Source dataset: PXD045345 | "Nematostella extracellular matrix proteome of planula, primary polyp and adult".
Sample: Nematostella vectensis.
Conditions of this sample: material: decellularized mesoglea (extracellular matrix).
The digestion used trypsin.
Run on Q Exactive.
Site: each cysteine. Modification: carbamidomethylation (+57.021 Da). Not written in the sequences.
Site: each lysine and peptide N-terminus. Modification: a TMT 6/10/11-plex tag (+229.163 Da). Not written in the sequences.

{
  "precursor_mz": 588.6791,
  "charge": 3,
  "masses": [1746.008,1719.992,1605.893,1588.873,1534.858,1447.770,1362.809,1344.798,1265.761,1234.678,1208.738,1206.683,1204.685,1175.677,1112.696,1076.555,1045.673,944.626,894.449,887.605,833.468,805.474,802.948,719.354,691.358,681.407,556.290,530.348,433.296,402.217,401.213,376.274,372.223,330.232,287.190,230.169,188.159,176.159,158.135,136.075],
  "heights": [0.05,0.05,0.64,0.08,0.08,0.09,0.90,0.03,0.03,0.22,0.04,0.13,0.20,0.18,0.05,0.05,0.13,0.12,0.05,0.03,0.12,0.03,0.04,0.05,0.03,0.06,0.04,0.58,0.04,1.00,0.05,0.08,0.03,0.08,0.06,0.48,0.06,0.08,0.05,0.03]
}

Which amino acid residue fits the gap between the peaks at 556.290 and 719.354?
Gap 163.064: tyrosine (Y), residue mass 163.063.

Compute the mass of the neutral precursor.
That works out to 1763.015 Da: (m/z − 1.00728) × 3.

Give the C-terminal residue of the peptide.
Lysine [K].

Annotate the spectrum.
376.27 → y1 +K
433.30 → y2 +G
530.35 → y3 +P
887.61 → y4 +K
944.63 → y5 +G
1045.67 → y6 +T
1208.74 → y7 +Y
1265.76 → y8 +G
1362.81 → y9 +P
287.19 → b1 +G
402.22 → b2 +D
556.29 → b4 +PG
719.35 → b5 +Y
1234.68 → b8 +TGK
1344.80 → y9-H2O
691.36 → a5
1206.68 → a8
833.47 → internal PGYTGK
136.08 → Y immonium
230.17 → cleaved tag

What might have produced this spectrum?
{"GDPGYTGKPGK": "confident, 99%"}

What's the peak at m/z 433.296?
m/z 433.296 is assigned as y2, that is, the last 2 residues (GK), charge 1+.

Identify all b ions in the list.
b1, b2, b4, b5 and b8.